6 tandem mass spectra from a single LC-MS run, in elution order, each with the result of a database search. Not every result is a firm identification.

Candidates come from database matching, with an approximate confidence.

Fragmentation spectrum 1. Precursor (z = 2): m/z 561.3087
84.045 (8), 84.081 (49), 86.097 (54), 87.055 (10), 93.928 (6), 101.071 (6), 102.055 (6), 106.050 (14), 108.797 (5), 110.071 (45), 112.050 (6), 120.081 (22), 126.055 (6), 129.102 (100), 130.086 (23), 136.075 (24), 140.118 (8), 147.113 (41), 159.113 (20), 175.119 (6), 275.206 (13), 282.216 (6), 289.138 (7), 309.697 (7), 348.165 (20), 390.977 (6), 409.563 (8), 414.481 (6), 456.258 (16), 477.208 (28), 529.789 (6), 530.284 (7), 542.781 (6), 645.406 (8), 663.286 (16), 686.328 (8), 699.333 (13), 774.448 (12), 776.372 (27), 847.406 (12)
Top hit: [Gln->pyro-Glu]-QVHEWLAKK
Match confidence: secure
Mass error: -0.1 ppm
Cleavages seen: 7 of 8
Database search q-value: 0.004
From protein: NFX1-type zinc finger-containing protein 1 (ZNFX1, Q9P2E3)
Assigned peaks: 84.045 a1 | 84.081 imm(K-NH3) | 86.097 imm(L/I) | 101.071 imm(Q) | 102.055 imm(E) | 110.071 imm(H) | 129.102 y1-H2O | 130.086 y1-NH3 | 147.113 y1 | 275.206 y2 | 348.165 b3 | 456.258 y7²⁺ | 477.208 b4 | 645.406 y5 | 663.286 b5 | 774.448 y6 | 776.372 b6 | 847.406 b7

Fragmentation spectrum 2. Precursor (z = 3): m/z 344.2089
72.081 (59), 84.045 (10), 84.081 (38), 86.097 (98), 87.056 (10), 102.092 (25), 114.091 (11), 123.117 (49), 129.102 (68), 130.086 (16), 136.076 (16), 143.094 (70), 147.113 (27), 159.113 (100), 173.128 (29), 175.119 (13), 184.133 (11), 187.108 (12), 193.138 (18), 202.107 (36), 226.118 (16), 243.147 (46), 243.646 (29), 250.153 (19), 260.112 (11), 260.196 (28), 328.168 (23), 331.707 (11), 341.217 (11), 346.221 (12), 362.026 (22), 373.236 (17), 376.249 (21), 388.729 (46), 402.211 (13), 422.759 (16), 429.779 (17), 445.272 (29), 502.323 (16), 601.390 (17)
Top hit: SVDKVLELK
Match confidence: secure
Mass error: -2.1 ppm
Cleavages seen: 5 of 8
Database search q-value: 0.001
From protein: Heterogeneous nuclear ribonucleoprotein D-like (HNRNPDL, O14979)
Assigned peaks: 72.081 imm(V) | 84.045 imm(E-H2O) | 84.081 imm(K-NH3) | 86.097 imm(L/I) | 129.102 y1-H2O | 130.086 y1-NH3 | 147.113 y1 | 159.113 a2 | 187.108 b2 | 260.196 y2 | 422.759 y7²⁺ | 502.323 y4 | 601.390 y5

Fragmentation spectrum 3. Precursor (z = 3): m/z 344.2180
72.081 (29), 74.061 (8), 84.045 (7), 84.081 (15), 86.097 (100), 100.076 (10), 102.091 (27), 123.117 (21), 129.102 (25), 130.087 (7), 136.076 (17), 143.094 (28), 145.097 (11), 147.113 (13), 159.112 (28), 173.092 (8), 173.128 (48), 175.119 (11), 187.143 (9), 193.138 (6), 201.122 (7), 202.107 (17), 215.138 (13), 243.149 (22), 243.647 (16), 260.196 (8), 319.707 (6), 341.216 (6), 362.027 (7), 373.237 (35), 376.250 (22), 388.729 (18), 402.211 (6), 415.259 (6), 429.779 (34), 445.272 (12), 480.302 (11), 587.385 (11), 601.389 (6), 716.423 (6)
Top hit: ATISITLRR
Match confidence: probable
Mass error: +2.6 ppm
Cleavages seen: 4 of 8
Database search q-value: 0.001
From protein: Probable tRNA(His) guanylyltransferase (THG1L, Q9NWX6)
Assigned peaks: 74.061 imm(T) | 86.097 imm(L/I) | 145.097 a2 | 173.092 b2 | 175.119 y1 | 373.237 y6²⁺ | 429.779 y7²⁺ | 480.302 y8²⁺

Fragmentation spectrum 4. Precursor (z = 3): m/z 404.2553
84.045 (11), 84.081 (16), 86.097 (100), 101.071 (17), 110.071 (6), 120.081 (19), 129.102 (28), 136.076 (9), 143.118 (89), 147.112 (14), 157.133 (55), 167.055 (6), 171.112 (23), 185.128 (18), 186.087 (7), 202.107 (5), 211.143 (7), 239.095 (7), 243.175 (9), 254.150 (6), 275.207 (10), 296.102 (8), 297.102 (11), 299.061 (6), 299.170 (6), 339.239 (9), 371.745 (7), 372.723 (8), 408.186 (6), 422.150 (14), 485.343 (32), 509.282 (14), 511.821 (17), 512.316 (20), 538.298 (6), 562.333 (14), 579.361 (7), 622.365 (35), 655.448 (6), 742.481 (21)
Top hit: AVQGISGLPLKK
Match confidence: secure
Mass error: -0.4 ppm
Cleavages seen: 7 of 11
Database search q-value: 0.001
From protein: Pre-rRNA-processing protein TSR1 homolog (TSR1, Q2NL82)
Assigned peaks: 84.045 imm(Q-NH3) | 84.081 imm(K-NH3) | 86.097 imm(L/I) | 101.071 imm(Q) | 129.102 y1-H2O | 143.118 a2 | 147.112 y1 | 171.112 b2 | 186.087 int. QG | 211.143 int. LP | 243.175 y4²⁺ | 275.207 y2 | 299.170 b3 | 339.239 int. PLK | 371.745 y7²⁺ | 485.343 y4 | 511.821 y10-H2O²⁺ | 512.316 y10-NH3²⁺ | 538.298 b6-H2O | 655.448 y6 | 742.481 y7

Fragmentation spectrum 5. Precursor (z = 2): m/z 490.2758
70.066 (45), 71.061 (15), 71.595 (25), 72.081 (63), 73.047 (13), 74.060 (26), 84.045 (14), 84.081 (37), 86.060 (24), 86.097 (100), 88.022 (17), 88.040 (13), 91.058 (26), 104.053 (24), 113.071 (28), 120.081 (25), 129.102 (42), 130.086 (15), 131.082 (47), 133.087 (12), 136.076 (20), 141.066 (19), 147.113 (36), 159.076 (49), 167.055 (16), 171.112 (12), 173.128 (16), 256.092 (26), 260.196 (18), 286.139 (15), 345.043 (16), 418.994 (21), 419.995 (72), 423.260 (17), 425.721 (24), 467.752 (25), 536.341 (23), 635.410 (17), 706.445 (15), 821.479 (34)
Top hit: GTDAVIYIK
Match confidence: uncertain
Other contenders: GTDAVIYLK [uncertain]
The I/L forms fit the peaks equally well.
Assigned peaks (top candidate): 72.081 imm(V) | 74.060 imm(T) | 84.081 imm(K-NH3) | 86.097 imm(L/I) | 88.040 imm(D) | 129.102 y1-H2O | 130.086 y1-NH3 | 131.082 a2 | 136.076 imm(Y) | 141.066 b2-H2O | 147.113 y1 | 159.076 b2 | 171.112 int. AV | 256.092 b3-H2O | 260.196 y2 | 286.139 int. DAV | 423.260 y3 | 536.341 y4 | 635.410 y5 | 706.445 y6 | 821.479 y7

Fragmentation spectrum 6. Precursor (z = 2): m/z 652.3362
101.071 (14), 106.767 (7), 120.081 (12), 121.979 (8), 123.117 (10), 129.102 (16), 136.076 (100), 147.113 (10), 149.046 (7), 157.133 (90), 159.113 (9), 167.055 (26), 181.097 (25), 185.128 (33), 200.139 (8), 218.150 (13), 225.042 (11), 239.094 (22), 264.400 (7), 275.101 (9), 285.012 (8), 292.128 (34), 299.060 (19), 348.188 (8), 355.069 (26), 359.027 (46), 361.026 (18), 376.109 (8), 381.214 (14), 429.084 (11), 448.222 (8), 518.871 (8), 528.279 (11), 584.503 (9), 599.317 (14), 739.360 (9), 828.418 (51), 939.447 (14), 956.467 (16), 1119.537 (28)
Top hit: AIYQTQAFYAK
Match confidence: secure
Mass error: -2.3 ppm
Cleavages seen: 8 of 10
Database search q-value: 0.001
From protein: Arrestin domain-containing protein 3 (ARRDC3, Q96B67)
Assigned peaks: 101.071 imm(Q) | 120.081 imm(F) | 129.102 y1-H2O | 136.076 imm(Y) | 147.113 y1 | 157.133 a2 | 185.128 b2 | 200.139 y2-H2O | 218.150 y2 | 292.128 int. YQ | 348.188 b3 | 381.214 y3 | 528.279 y4 | 599.317 y5 | 828.418 y7 | 939.447 y8-NH3 | 956.467 y8 | 1119.537 y9

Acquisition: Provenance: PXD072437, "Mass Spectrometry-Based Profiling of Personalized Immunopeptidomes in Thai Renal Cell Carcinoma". The sample was sourced from Homo sapiens. The sample: material: kidney tumour tissue; clinical group: renal cell carcinoma; extract: HLA class I immunopeptides (W6/32 immunoprecipitation); fraction: 2. No enzymatic digestion preceded the measurement of these peptides. Run on Q Exactive HF.